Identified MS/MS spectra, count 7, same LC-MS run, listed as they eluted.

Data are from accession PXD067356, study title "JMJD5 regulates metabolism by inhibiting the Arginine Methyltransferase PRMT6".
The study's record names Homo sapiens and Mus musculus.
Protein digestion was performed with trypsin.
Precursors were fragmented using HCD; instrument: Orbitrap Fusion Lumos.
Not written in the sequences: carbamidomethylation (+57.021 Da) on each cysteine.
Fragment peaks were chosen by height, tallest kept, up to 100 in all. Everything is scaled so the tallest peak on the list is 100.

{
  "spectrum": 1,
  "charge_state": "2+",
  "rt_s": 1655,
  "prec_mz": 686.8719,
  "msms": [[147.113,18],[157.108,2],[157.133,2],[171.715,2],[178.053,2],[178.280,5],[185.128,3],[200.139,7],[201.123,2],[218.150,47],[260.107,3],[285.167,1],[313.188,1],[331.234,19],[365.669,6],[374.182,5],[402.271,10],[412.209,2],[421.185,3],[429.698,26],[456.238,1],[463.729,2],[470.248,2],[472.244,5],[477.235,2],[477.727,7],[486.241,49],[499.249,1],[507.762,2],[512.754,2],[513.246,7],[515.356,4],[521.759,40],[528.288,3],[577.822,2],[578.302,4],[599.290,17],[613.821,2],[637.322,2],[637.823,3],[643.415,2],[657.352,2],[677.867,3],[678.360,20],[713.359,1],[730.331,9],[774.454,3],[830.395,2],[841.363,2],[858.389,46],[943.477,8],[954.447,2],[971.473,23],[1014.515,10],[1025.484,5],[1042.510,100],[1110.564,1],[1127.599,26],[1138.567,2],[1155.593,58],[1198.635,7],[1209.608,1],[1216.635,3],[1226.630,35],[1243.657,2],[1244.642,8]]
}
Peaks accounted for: 1042.51 -> b9, 1155.59 -> b10, 486.24 -> b8++, 218.15 -> y2, 858.39 -> b7, 521.76 -> b9++, 1226.63 -> b11, 1127.60 -> a10, 429.70 -> b7++, 971.47 -> b8, 678.36 -> precursor-NH3++, 331.23 -> y3, 147.11 -> y1, 599.29 -> b5, 402.27 -> y4, 1014.52 -> a9, 730.33 -> b6, 943.48 -> a8, 1198.64 -> y11-H2O, 477.73 -> b8-NH3++, 200.14 -> y2-H2O, 513.25 -> b9-NH3++, 365.67 -> b6++, 1025.48 -> b9-NH3, 515.36 -> y5, 578.30 -> b10++, 677.87 -> precursor-H2O++, 421.19 -> b7-NH3++, 260.11 -> int(MQ), 774.45 -> y7, 185.13 -> int(LA), 1216.64 -> y11, 841.36 -> b7-NH3, 157.13 -> int(LA-CO), 470.25 -> b4, 613.82 -> b11++, 1138.57 -> b10-NH3, 830.40 -> a7, 512.75 -> b9-H2O++, 201.12 -> y2-NH3, 643.42 -> y6, 477.24 -> b8-H2O++, 954.45 -> b8-NH3, 313.19 -> int(QLA), 1209.61 -> b11-NH3, 285.17 -> b2
Candidates, best first: {"RQNAEMQLAIAK": "99%"}
Calculated mass: 1371.7293 Da
Residues whose order the peaks leave open: N3-A4

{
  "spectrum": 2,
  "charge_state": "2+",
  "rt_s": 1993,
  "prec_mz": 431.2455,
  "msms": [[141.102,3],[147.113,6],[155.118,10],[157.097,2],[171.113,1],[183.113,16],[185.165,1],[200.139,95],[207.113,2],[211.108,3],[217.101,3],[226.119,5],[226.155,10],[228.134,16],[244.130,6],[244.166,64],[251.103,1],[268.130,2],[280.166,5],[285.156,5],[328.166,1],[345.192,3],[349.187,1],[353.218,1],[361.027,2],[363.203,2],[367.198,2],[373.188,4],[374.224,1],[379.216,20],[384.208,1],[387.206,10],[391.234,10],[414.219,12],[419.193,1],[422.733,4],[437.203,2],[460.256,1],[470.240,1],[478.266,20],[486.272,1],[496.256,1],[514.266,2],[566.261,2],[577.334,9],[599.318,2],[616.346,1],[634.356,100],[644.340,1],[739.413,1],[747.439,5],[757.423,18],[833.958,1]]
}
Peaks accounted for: 634.36 -> y6, 200.14 -> a2, 244.17 -> y2, 478.27 -> y4, 228.13 -> b2, 226.16 -> y2-H2O, 391.23 -> y3, 577.33 -> y5, 244.13 -> int(GVS), 147.11 -> y1, 747.44 -> y7, 226.12 -> int(GVS-H2O), 285.16 -> b3, 280.17 -> y5-H2O++, 422.73 -> precursor-NH3++, 211.11 -> b2-NH3, 157.10 -> int(GV), 268.13 -> b3-NH3, 367.20 -> b4-NH3, 616.35 -> y6-H2O, 171.11 -> int(LG), 374.22 -> y7++, 460.26 -> y4-H2O
Candidates, best first: {"NLGVSFPK": "99%"}
Calculated mass: 860.4756 Da
Residues whose order the peaks leave open: none

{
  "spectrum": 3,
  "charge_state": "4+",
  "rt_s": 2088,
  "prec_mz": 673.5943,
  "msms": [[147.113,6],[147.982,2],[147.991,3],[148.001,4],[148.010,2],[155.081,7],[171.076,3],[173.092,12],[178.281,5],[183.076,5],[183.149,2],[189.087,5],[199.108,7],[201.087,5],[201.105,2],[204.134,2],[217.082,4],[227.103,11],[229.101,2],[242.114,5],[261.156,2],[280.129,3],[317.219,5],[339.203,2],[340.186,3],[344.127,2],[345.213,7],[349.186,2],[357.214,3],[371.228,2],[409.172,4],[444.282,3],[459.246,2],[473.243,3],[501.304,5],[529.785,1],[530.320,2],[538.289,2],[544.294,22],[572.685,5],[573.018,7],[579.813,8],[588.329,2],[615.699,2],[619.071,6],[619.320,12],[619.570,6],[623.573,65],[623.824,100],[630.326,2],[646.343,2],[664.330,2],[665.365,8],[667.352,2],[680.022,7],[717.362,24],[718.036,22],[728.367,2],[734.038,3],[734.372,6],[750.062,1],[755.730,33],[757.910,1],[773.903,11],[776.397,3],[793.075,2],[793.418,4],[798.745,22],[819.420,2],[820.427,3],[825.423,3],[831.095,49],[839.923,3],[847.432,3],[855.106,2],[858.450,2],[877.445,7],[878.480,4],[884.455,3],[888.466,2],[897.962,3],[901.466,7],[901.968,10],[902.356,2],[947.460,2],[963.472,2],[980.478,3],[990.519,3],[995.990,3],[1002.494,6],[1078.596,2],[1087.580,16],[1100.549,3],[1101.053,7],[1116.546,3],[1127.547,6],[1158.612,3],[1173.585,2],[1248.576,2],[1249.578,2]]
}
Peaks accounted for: 623.82 -> y23++++ 13C, 623.57 -> y23++++, 831.10 -> y23+++, 755.73 -> y21+++, 717.36 -> y14++, 798.75 -> y22+++, 718.04 -> y20+++, 173.09 -> a2, 773.90 -> y15++, 680.02 -> y19+++, 147.11 -> y1, 1127.55 -> b10-H2O, 183.08 -> b2-H2O, 201.09 -> b2, 317.22 -> y3, 242.11 -> int(PSG), 501.30 -> y5, 409.17 -> b4-H2O, 980.48 -> b9-H2O, 280.13 -> b3-H2O, 897.96 -> y17++, 847.43 -> y16++, 340.19 -> int(PEL), 630.33 -> y12++, 664.33 -> b12-H2O++
Candidates, best first: {"EAPELNSRTFISSGRSLGCQPSGLK": "99%"}
Calculated mass: 2690.3446 Da
Residues whose order the peaks leave open: E1-A2, S7-R8, G14-Q20, P21-S22, G23-L24

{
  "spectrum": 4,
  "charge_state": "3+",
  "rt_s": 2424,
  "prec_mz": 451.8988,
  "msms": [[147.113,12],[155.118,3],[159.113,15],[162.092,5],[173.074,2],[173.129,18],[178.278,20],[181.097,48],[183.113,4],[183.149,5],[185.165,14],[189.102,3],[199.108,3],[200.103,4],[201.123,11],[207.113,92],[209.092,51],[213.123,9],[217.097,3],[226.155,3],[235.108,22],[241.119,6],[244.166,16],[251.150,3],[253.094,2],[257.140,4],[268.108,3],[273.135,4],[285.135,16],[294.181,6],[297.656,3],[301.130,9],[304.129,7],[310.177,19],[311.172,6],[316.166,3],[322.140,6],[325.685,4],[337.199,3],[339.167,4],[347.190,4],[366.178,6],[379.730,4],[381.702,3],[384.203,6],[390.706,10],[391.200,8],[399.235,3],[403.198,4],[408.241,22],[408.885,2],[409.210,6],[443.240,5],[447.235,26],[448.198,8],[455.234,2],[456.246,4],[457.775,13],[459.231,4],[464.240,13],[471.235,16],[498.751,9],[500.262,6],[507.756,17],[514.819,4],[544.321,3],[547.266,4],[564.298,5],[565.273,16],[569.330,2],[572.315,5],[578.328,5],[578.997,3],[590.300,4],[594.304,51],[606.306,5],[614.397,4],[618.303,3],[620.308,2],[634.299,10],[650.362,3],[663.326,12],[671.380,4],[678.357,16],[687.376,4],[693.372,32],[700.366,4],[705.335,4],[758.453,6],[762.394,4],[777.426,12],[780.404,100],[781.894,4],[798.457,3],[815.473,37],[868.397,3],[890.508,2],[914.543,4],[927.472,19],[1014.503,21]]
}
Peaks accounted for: 780.40 -> y6, 209.09 -> b2-H2O, 594.30 -> y4, 693.37 -> y5, 447.24 -> y3, 1014.50 -> y8, 310.18 -> y2, 927.47 -> y7, 507.76 -> y8++, 471.24 -> int(SVFH), 464.24 -> y7++, 147.11 -> y1, 390.71 -> y6++, 498.75 -> y8-H2O++, 448.20 -> int(FHY), 304.13 -> int(SFS-H2O), 384.20 -> int(VFH), 322.14 -> int(SFS), 409.21 -> b4-H2O, 564.30 -> y9++, 347.19 -> y5++, 762.39 -> y6-H2O, 547.27 -> int(VFHY), 297.66 -> y4++, 199.11 -> a2, 381.70 -> y6-H2O++, 455.23 -> y7-H2O++, 408.89 -> y10+++
Candidates, best first: {"EPLSFSVFHYK": "99%"}
Calculated mass: 1352.6765 Da
Residues whose order the peaks leave open: none

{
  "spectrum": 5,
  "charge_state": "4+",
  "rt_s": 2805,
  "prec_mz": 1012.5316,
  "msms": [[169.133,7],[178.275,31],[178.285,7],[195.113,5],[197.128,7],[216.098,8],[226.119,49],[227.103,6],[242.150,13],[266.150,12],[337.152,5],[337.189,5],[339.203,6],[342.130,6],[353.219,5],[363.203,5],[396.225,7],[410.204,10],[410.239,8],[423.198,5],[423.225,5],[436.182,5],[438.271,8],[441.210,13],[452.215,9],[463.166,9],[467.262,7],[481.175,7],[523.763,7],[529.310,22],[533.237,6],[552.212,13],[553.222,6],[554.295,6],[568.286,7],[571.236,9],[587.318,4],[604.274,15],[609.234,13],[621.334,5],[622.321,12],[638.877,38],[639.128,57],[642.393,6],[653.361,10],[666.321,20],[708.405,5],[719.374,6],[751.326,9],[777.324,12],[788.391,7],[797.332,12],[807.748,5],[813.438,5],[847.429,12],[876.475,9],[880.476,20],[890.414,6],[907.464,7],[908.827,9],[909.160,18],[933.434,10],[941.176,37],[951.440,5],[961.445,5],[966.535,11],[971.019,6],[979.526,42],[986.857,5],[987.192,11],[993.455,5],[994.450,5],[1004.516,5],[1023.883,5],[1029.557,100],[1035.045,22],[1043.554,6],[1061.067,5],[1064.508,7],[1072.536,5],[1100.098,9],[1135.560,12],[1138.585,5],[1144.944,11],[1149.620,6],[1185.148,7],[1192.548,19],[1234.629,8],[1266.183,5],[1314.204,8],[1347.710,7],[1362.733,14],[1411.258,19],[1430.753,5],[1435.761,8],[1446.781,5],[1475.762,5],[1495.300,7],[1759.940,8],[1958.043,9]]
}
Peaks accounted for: 1029.56 -> y29+++, 226.12 -> int(AGP), 941.18 -> y26+++, 1411.26 -> y26++, 909.16 -> y25+++ 13C, 1362.73 -> y25++, 552.21 -> b5, 609.23 -> b6, 266.15 -> int(APP), 777.32 -> b8, 966.54 -> y9, 463.17 -> b4-H2O, 876.48 -> y24+++, 908.83 -> y25+++, 1314.20 -> y24++, 410.24 -> y8++, 216.10 -> int(SGA), 481.18 -> b4, 396.23 -> int(PIQG), 1495.30 -> y28++, 339.20 -> int(PIQ), 890.41 -> b9, 813.44 -> y15++, 1446.78 -> y27++, 337.19 -> int(APPA), 363.20 -> int(PPAP), 353.22 -> int(PALA), 961.45 -> b10
Candidates, best first: {"[+42.0106]-MYSGAGPALAPPAPPPPIQGYAFKPPPRPDFGTSGRTIK": "90%"}
Calculated mass: 4046.0877 Da
Residues whose order the peaks leave open: M1-G4, P7-A8, P16-K24, P25-D30, G32-K39

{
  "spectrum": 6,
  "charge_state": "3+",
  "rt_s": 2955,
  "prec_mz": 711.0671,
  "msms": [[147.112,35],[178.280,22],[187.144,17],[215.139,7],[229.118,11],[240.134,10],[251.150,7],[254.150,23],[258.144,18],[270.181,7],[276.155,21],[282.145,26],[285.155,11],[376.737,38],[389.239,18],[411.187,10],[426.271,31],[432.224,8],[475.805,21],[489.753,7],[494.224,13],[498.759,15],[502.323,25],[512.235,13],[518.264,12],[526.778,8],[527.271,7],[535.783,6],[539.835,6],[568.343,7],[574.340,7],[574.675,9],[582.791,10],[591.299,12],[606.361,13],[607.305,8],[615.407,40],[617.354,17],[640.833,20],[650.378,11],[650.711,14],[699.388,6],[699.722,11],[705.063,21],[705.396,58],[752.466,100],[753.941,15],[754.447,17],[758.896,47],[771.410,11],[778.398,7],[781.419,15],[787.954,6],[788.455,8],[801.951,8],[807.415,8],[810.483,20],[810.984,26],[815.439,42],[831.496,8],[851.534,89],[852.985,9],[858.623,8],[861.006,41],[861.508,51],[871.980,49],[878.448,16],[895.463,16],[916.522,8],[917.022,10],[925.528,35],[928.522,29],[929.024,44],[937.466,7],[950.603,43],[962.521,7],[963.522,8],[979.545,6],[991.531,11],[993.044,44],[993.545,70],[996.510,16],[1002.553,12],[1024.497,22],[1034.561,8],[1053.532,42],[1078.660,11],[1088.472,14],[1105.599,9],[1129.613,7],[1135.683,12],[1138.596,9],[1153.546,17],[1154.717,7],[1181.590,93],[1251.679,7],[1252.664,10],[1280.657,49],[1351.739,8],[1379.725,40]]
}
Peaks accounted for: 752.47 -> y6, 1181.59 -> b11, 851.53 -> y7, 993.55 -> b18++ 13C, 705.40 -> precursor-NH3+++, 861.51 -> y15++ 13C, 1280.66 -> b12, 871.98 -> b16++, 758.90 -> b14++, 929.02 -> b17++ 13C, 993.04 -> b18++, 950.60 -> y8, 1053.53 -> b10, 815.44 -> b15++, 861.01 -> y15++, 1379.73 -> b13, 615.41 -> y5, 376.74 -> y6++, 925.53 -> y16++, 147.11 -> y1, 426.27 -> y7++, 928.52 -> b17++, 282.15 -> b3, 810.98 -> y14++ 13C, 502.32 -> y4, 254.15 -> a3, 276.16 -> y2, 475.81 -> y8++, 705.06 -> precursor-H2O+++, 810.48 -> y14++, 640.83 -> b12++, 389.24 -> y3, 258.14 -> y2-H2O, 754.45 -> y13++ 13C, 187.14 -> int(TL-CO), 617.35 -> y16+++, 996.51 -> b9, 895.46 -> b8, 753.94 -> y13++, 498.76 -> b9++, 781.42 -> b7, 650.71 -> y17+++ 13C, 494.22 -> b5-H2O, 512.24 -> b5, 591.30 -> b11++, 1135.68 -> y10, 518.26 -> b10-H2O++, 229.12 -> int(VE), 1078.66 -> y9, 650.38 -> y17+++, 285.16 -> int(GQV), 411.19 -> b4, 917.02 -> y16-NH3++, 582.79 -> b11-NH3++, 1252.66 -> a12, 607.31 -> b6-H2O, 916.52 -> y16-H2O++, 1351.74 -> a13, 489.75 -> b9-H2O++, 527.27 -> b10++, 215.14 -> int(TL), 251.15 -> int(HL), 568.34 -> y10++, 539.84 -> y9++
Candidates, best first: {"[-17.0265]-QAVETLRNTGQVVHLLLEK": "99%"}
Calculated mass: 2130.1797 Da
Residues whose order the peaks leave open: Q1-A2

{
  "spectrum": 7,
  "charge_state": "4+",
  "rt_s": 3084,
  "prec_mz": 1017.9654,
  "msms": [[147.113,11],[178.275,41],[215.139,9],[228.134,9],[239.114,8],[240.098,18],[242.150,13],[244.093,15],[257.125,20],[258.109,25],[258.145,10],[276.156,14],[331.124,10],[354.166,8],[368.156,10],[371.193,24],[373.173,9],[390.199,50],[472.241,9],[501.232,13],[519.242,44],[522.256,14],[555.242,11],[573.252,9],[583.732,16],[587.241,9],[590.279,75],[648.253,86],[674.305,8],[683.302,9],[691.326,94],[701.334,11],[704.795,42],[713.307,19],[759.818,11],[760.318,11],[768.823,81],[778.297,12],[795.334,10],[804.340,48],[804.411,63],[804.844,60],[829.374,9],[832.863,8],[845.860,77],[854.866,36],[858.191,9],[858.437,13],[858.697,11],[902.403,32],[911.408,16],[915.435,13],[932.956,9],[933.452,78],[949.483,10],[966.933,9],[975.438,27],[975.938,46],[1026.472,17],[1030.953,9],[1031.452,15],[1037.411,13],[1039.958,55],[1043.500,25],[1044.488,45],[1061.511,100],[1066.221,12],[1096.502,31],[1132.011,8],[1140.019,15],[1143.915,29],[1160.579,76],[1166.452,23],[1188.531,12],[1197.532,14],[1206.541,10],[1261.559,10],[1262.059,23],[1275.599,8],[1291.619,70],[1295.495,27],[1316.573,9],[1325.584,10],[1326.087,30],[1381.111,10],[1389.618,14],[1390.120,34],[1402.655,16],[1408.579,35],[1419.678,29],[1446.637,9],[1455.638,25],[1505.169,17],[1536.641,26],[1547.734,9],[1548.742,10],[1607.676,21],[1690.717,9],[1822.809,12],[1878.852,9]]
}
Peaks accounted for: 1061.51 -> y9, 691.33 -> y6, 648.25 -> b11++, 768.82 -> b13++, 933.45 -> y8, 845.86 -> b15-H2O++, 1160.58 -> y10, 590.28 -> y5, 1291.62 -> y11, 804.41 -> y7, 804.84 -> b14++ 13C, 1039.96 -> b18++, 390.20 -> y3, 804.34 -> b14++, 975.94 -> b17++ 13C, 1044.49 -> y9-NH3, 519.24 -> y4, 704.80 -> b12++, 854.87 -> b15++, 1408.58 -> b12, 1390.12 -> b24++ 13C, 902.40 -> b16-H2O++, 1096.50 -> b19++, 1326.09 -> b23++ 13C, 1419.68 -> y12, 1295.50 -> b11, 975.44 -> b17++, 1536.64 -> b13, 258.11 -> int(QE), 1043.50 -> y9-H2O, 371.19 -> int(ELQ), 1166.45 -> b10, 1262.06 -> b22++ 13C, 1607.68 -> b14, 257.13 -> int(QQ), 240.10 -> int(QE-H2O), 1402.66 -> y12-NH3, 583.73 -> b10++, 911.41 -> b16++, 244.09 -> int(EN), 1031.45 -> b18-NH3++, 1140.02 -> b20++, 1197.53 -> b21++, 522.26 -> y9-H2O++, 276.16 -> y2, 1389.62 -> b24++, 242.15 -> int(LQ), 915.44 -> y8-H2O, 1037.41 -> b9, 501.23 -> y4-H2O, 778.30 -> b6, 1188.53 -> b21-H2O++, 760.32 -> b13-H2O++ 13C, 701.33 -> y12-H2O++, 147.11 -> y1, 759.82 -> b13-H2O++, 1325.58 -> b23++, 1381.11 -> b24-NH3++, 258.15 -> y2-H2O, 1261.56 -> b22++, 1548.74 -> y13 13C, 795.33 -> b14-H2O++, 331.12 -> int(SDQ), 1030.95 -> b18-H2O++, 1316.57 -> b23-H2O++, 1446.64 -> b25-NH3++, 1690.72 -> b15-H2O, 228.13 -> int(VQ), 215.14 -> int(TL), 1547.73 -> y13, 373.17 -> y3-NH3, 573.25 -> y5-NH3, 472.24 -> int(TLQE), 674.31 -> y6-NH3
Candidates, best first: {"MEENHHSTAEELQATLQELSDQQQMVQELTAENEK": "99%"}
Calculated mass: 4067.8324 Da
Residues whose order the peaks leave open: M1-H6, S7-A9